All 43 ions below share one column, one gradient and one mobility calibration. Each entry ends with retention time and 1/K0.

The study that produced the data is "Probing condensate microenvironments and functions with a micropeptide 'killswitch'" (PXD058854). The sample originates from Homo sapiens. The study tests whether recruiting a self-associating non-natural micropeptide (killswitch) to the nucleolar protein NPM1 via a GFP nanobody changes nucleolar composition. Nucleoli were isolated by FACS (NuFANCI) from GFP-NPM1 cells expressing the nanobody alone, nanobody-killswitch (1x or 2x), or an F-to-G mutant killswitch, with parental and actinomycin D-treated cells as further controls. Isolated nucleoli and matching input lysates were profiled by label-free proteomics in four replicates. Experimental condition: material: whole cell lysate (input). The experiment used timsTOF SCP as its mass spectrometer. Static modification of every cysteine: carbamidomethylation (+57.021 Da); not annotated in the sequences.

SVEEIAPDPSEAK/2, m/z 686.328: 22.4 min, 1/K0 0.936
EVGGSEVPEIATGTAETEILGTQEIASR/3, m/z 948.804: 48.0 min, 1/K0 1.120
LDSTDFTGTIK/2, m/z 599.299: 29.8 min, 1/K0 0.888
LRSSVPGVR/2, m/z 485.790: 15.1 min, 1/K0 0.828
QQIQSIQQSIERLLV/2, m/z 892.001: 58.5 min, 1/K0 1.119
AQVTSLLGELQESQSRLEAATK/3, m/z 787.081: 49.8 min, 1/K0 0.960
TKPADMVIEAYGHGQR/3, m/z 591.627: 26.7 min, 1/K0 0.869
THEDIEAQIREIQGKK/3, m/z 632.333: 26.5 min, 1/K0 0.859
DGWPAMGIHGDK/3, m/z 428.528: 29.1 min, 1/K0 0.726
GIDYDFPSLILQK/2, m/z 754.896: 52.4 min, 1/K0 1.022
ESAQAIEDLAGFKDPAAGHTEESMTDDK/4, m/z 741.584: 36.8 min, 1/K0 0.988
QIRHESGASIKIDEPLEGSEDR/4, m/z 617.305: 24.3 min, 1/K0 0.911
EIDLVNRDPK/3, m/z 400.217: 20.4 min, 1/K0 0.723
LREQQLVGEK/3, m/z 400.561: 15.8 min, 1/K0 0.702
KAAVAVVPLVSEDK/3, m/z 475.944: 31.4 min, 1/K0 0.807
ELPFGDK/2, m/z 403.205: 25.5 min, 1/K0 0.737
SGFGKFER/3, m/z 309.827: 17.2 min, 1/K0 0.663
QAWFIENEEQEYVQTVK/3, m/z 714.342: 43.8 min, 1/K0 0.908
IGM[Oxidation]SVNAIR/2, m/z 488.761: 28.3 min, 1/K0 0.810
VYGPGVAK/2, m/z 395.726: 14.5 min, 1/K0 0.727
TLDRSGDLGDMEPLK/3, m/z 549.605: 30.6 min, 1/K0 0.834
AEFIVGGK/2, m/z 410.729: 24.0 min, 1/K0 0.732
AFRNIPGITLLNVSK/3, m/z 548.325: 44.5 min, 1/K0 0.754
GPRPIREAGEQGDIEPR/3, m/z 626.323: 15.7 min, 1/K0 0.878
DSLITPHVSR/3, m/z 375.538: 22.8 min, 1/K0 0.727
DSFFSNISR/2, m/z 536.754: 35.2 min, 1/K0 0.849
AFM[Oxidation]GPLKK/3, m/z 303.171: 15.4 min, 1/K0 0.648
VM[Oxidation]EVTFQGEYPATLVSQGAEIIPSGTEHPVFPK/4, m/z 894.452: 52.5 min, 1/K0 1.114
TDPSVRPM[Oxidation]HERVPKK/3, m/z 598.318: 11.0 min, 1/K0 0.810
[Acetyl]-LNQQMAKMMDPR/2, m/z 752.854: 23.8 min, 1/K0 1.037
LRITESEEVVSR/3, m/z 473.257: 23.4 min, 1/K0 0.781
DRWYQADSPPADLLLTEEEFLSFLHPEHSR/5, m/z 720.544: 62.6 min, 1/K0 0.941
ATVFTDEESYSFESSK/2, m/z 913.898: 34.1 min, 1/K0 1.094
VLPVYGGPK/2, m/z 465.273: 25.6 min, 1/K0 0.802
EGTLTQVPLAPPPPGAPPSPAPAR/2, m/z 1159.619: 39.8 min, 1/K0 1.245
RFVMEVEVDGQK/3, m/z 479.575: 29.6 min, 1/K0 0.771
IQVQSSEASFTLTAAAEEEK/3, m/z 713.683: 37.7 min, 1/K0 0.996
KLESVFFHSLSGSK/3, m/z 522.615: 33.7 min, 1/K0 0.806
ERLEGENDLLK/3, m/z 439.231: 23.4 min, 1/K0 0.751
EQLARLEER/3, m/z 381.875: 16.8 min, 1/K0 0.714
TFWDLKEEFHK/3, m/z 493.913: 36.7 min, 1/K0 0.760
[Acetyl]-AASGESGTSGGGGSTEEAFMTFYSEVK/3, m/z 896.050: 53.2 min, 1/K0 1.140
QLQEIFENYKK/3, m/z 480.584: 30.2 min, 1/K0 0.766